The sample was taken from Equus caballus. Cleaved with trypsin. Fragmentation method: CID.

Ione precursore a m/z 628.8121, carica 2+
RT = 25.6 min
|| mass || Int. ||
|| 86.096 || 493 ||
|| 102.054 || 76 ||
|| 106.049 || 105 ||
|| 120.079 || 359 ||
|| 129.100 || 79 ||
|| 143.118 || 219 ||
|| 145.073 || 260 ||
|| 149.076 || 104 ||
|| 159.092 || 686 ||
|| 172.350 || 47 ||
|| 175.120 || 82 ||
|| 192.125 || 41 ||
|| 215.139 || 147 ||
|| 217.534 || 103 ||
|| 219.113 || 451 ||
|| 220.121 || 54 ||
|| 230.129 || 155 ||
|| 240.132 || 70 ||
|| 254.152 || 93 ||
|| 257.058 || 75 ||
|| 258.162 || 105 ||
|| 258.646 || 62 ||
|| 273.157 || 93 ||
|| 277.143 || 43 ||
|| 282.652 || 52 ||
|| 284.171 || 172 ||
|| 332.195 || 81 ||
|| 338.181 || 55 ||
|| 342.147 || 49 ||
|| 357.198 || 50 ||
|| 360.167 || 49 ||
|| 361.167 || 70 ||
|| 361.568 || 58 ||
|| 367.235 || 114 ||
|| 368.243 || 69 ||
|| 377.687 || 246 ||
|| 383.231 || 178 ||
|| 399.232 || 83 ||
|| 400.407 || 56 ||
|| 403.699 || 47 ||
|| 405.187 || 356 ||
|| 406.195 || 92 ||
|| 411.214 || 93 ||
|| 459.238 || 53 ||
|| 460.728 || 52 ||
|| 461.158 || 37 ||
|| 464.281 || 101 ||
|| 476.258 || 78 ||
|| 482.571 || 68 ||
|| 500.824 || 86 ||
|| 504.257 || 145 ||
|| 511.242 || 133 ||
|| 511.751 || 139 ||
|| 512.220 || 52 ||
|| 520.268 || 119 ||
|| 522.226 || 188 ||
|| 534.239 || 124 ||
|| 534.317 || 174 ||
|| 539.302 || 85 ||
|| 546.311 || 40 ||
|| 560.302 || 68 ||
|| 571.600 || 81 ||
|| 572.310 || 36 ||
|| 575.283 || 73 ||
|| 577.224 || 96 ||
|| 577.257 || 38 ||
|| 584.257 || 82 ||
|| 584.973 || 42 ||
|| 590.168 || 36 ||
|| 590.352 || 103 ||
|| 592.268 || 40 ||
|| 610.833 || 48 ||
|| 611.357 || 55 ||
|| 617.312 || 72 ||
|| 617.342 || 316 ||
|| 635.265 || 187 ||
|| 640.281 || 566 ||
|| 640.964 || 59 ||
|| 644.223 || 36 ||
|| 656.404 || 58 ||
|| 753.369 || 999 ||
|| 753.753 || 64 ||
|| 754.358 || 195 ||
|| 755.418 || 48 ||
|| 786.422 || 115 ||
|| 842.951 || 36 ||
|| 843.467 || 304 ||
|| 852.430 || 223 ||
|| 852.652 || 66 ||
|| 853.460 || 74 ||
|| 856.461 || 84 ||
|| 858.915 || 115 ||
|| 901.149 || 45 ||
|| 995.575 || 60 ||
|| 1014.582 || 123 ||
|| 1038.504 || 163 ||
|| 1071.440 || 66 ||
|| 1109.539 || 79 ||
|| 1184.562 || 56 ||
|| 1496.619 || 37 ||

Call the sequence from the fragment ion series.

Neutral precursor mass: 1255.610 Da, from m/z 628.8121 at charge 2+.

Starting from water plus a proton (19.018), the y series reads from the C-terminus:
y1 175.120: +156.102 = R
y2 338.181: +163.061 = Y
y 640.281: +302.100 = an unassigned stretch
y 753.369: +113.088 = L/I
y 852.430: +99.061 = V
y 1038.504: +186.074 = W
y 1109.539: +71.035 = A
How far from the last y ion to MH+? 147.08 = F

Reading the b ions from the N-terminus, with a proton (1.007) as the start:
b2 219.113: +218.106 = possibly A + F
b3 405.187: +186.074 = W
b4 504.257: +99.070 = V
b5 617.342: +113.085 = L/I

Combined: FAWVL<302.100>YR. These steps give only the mass of each gap. I and L are not distinguished.

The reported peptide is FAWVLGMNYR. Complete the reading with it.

302.100 Da is GMN, whose residues add up to 302.105.
Total: 1255.617 Da calculated, 1255.610 Da from the precursor.

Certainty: firm
Annotated peaks: 753.369 y6; 159.092 imm(W); 640.281 y5; 86.096 imm(L/I); 219.113 b2; 120.079 imm(F); 405.187 b3; 617.342 b5; 852.430 y7; 1038.504 y8; 504.257 b4; 511.242 y8-NH3²⁺; 175.120 y1; 1109.539 y9; 338.181 y2